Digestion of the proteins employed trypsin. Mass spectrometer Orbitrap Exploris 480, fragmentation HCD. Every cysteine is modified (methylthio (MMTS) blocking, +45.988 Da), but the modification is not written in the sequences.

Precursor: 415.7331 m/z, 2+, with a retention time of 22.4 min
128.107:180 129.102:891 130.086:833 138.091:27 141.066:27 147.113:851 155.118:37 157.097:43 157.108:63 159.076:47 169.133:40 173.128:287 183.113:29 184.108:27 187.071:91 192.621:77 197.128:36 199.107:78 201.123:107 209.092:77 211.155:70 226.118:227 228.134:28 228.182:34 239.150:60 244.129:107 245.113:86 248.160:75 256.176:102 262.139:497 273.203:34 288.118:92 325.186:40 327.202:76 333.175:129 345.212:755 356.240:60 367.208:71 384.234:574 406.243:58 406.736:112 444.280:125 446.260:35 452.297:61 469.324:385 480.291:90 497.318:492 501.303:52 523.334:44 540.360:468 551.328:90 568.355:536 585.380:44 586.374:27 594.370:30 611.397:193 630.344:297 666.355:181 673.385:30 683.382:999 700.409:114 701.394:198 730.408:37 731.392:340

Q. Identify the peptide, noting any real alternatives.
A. VTGEVPTK
Confidence: almost certain, 99%
Also possible: -

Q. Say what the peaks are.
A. 129.102 y1-H2O; 130.086 y1-NH3; 147.113 y1; 173.128 a2; 183.113 b2-H2O; 201.123 b2; 248.160 y2; 288.118 int(TGE); 327.202 y3-H2O; 345.212 y3; 444.280 y4; 630.344 y6; 731.392 y7

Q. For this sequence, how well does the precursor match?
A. Expected m/z 415.7345; deviation -3.5 ppm.

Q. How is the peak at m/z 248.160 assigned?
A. The ion at m/z 248.160 is y2, corresponding to the last 2 residues (TK), charge 1+.